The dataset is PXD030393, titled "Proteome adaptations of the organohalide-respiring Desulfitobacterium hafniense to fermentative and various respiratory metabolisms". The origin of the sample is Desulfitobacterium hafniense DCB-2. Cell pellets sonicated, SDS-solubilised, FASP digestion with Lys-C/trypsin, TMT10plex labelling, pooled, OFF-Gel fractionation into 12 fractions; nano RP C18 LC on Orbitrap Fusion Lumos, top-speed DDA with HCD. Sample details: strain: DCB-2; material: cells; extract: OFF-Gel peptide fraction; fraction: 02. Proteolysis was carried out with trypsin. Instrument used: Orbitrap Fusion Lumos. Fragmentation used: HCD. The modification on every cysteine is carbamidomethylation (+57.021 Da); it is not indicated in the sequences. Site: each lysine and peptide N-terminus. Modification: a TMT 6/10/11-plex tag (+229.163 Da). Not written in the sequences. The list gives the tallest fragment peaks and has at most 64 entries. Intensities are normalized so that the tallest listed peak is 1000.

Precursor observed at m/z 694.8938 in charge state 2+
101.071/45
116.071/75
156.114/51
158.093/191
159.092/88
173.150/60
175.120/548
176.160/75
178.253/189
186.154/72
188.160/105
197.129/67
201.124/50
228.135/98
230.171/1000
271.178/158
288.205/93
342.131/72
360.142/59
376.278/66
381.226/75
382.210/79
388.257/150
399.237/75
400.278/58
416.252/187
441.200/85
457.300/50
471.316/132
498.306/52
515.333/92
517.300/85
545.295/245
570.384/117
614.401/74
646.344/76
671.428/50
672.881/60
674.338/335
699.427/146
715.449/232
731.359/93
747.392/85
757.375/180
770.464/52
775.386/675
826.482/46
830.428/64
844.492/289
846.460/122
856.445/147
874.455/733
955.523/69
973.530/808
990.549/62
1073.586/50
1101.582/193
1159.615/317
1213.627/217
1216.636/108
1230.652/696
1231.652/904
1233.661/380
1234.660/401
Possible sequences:
* WEETVVQLR - 99%
Modified residues: only the fixed ones | Calculated mass: 1387.7663 Da | Precursor error: +4.9 ppm | Intensity explained: 60% | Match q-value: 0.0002 | Source protein: Dephospho-CoA kinase (coaE, B8FU86) | Stretches of unproven order: none
Annotation:
101.071/45 <immonium Q>
116.071/75 <unassigned>
156.114/51 <unassigned>
158.093/191 <y1-NH3>
159.092/88 <immonium W>
173.150/60 <unassigned>
175.120/548 <y1>
176.160/75 <unassigned>
178.253/189 <unassigned>
186.154/72 <unassigned>
188.160/105 <unassigned>
197.129/67 <unassigned>
201.124/50 <int. TV>
228.135/98 <int. VQ>
230.171/1000 <cleaved tag>
271.178/158 <y2-NH3>
288.205/93 <y2>
342.131/72 <int. EET-H2O>
360.142/59 <int. EET>
376.278/66 <unassigned>
381.226/75 <unassigned>
382.210/79 <unassigned>
388.257/150 <a1>
399.237/75 <y3-NH3>
400.278/58 <unassigned>
416.252/187 <b1>
441.200/85 <unassigned>
457.300/50 <unassigned>
471.316/132 <unassigned>
498.306/52 <y4-NH3>
515.333/92 <y4>
517.300/85 <a2>
545.295/245 <b2>
570.384/117 <unassigned>
614.401/74 <y5>
646.344/76 <a3>
671.428/50 <unassigned>
672.881/60 <unassigned>
674.338/335 <b3>
699.427/146 <unassigned>
715.449/232 <y6>
731.359/93 <unassigned>
747.392/85 <a4>
757.375/180 <b4-H2O>
770.464/52 <unassigned>
775.386/675 <b4>
826.482/46 <y7-H2O>
830.428/64 <unassigned>
844.492/289 <y7>
846.460/122 <a5>
856.445/147 <b5-H2O>
874.455/733 <b5>
955.523/69 <unassigned>
973.530/808 <b6>
990.549/62 <unassigned>
1073.586/50 <a7>
1101.582/193 <b7>
1159.615/317 <unassigned>
1213.627/217 <unassigned>
1216.636/108 <unassigned>
1230.652/696 <unassigned>
1231.652/904 <unassigned>
1233.661/380 <unassigned>
1234.660/401 <unassigned>